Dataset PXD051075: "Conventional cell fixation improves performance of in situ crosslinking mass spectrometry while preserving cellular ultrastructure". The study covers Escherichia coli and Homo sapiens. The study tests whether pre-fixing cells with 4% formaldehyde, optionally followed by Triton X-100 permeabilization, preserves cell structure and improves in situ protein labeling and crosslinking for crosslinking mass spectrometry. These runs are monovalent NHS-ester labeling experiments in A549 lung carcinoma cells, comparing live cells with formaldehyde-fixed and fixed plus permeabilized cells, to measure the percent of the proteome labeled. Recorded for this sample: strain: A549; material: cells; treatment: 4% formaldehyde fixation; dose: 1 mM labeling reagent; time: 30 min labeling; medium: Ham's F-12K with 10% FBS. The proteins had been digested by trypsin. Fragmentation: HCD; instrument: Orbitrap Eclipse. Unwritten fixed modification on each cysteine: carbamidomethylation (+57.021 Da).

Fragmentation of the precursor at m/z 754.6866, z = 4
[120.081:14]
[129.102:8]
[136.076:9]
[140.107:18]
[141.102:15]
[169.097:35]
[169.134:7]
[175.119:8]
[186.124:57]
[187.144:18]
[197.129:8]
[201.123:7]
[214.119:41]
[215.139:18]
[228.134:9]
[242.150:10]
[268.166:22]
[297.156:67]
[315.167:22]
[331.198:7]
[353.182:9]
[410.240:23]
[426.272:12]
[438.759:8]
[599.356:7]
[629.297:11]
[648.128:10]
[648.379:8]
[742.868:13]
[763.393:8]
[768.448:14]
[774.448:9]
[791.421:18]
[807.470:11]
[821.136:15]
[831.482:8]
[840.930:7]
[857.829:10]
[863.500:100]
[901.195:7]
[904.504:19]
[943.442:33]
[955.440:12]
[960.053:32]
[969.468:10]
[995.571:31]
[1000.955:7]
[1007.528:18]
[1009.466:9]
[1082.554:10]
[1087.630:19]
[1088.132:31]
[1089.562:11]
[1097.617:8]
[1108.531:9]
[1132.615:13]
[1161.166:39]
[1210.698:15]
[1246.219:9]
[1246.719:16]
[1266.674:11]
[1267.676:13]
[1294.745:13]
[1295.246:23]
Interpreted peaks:
Imm-F	120.081
y1-H2O	129.102
internal PA-CO	141.102
internal PA	169.097
a2	186.124
internal TL-CO	187.144
internal TL-H2O	197.129
internal VT	201.123
b2	214.119
internal TL	215.139
internal NL	228.134
internal PAV	268.166
b3-H2O	297.156
b3	315.167
b4-H2O	410.240
internal PAVFK[Propionyl]	599.356
y6	768.448
y19³⁺	774.448
y20³⁺	807.470
y22³⁺	863.500
y23³⁺	901.195
y16²⁺	960.053
y17²⁺	995.571
y18²⁺	1087.630
y18²⁺ M+1	1088.132
y19²⁺	1161.166
y20²⁺	1210.698
y21²⁺	1246.219
y21²⁺ M+1	1246.719
y22²⁺	1294.745
y22²⁺ M+1	1295.246
Hits: {"NVTLPAVFK[Propionyl]APIRPDIVNFVHTNLRK": "tentative"}